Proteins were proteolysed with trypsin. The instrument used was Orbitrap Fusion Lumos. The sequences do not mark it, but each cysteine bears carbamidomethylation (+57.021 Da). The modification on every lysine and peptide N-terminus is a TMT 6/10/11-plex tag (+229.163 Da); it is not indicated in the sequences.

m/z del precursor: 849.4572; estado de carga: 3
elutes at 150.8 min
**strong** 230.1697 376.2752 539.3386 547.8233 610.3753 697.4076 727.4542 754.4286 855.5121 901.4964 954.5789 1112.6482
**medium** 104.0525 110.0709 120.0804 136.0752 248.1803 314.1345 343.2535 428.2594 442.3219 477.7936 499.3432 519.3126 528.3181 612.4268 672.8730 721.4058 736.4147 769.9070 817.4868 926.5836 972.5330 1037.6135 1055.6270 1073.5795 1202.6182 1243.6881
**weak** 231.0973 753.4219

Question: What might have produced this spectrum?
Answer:
#1 IVGLDQVTGMTETAFGSAYK	99%

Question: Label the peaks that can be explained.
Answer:
ion	m/z
y1	376.2752
y2	539.3386
y3	610.3753
y4	697.4076
y5	754.4286
y6	901.4964
y7	972.5330
y8	1073.5795
y9	1202.6182
b1	343.2535
b2	442.3219
b3	499.3432
b4	612.4268
b5	727.4542
b6	855.5121
b7	954.5789
b8	1055.6270
b9	1112.6482
b10	1243.6881
y5-H2O	736.4147
b8-H2O	1037.6135
a7	926.5836
TE internal	231.0973
imm. M	104.0525
imm. F	120.0804
imm. Y	136.0752
tag ion	230.1697

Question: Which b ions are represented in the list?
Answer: b1, b2, b3, b4, b5, b6, b7, b8, b9 and b10.